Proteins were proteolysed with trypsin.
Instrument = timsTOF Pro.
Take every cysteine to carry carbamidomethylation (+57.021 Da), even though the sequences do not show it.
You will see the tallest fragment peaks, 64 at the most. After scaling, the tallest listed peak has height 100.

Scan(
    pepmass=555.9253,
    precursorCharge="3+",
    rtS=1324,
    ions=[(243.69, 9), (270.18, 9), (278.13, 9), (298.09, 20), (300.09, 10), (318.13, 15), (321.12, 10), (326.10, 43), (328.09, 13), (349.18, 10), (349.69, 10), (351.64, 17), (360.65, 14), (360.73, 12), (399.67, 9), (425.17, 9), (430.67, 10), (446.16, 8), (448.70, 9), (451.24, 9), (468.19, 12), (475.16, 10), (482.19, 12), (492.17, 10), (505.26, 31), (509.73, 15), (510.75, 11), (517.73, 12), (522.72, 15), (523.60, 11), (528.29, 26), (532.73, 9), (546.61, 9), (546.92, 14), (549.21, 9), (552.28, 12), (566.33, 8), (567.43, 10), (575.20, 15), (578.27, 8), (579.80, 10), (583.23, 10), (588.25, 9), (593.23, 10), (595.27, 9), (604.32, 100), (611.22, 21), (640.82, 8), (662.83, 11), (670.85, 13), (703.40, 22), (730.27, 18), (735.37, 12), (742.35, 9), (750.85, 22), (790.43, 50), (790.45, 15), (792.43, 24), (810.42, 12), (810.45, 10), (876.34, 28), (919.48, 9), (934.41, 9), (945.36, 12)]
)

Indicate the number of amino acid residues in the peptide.
Peptide length = 14 residues.

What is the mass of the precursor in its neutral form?
The expression (m/z − 1.00728) × 3 evaluates to 1664.754 Da.

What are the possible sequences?
  [Formyl]-HCPSTHQSVVAVCR, highly likely

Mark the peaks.
y4 (505.26) | y5 +V (604.32) | y6 +V (703.40) | y7 +S (790.43) | y12(2+) (670.85) | y13(2+) +C (750.85) | b5 (611.22) | b7 +HQ (876.34) | b8(2+) +S (482.19) | y2-NH3 (318.13) | y8-NH3(2+) (451.24) | y13-NH3(2+) (742.35) | b4-H2O (492.17) | b6-H2O (730.27) | b8-H2O (945.36) | b9-H2O(2+) (522.72) | a5 (583.23)